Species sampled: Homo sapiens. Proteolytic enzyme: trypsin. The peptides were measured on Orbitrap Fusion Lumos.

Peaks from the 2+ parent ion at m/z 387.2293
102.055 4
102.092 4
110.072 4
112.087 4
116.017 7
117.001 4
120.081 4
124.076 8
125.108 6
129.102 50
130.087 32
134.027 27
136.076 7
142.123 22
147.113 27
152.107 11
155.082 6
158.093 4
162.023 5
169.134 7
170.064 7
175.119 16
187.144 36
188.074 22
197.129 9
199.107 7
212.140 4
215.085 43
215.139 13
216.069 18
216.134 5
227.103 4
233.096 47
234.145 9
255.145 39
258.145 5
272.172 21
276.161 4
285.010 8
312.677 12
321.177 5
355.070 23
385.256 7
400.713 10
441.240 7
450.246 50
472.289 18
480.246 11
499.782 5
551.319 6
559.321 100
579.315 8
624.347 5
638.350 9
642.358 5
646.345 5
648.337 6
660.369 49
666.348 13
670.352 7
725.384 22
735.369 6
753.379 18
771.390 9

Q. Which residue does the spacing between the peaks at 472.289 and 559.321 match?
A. The interval measures 87.032 and matches serine (S), residue mass 87.032.

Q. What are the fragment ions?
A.
y1 +R: 175.119
y2 +P: 272.172
y3 +L: 385.256
y4 +S: 472.289
y5 +S: 559.321
y6 +T: 660.369
b2 +LT: 215.139
y1-NH3: 158.093
y2-NH3: 255.145
y6-H2O: 642.358
b2-H2O: 197.129
a2: 187.144
Imm-R-NH3: 112.087

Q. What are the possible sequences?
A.
  LTSSLPR: 99%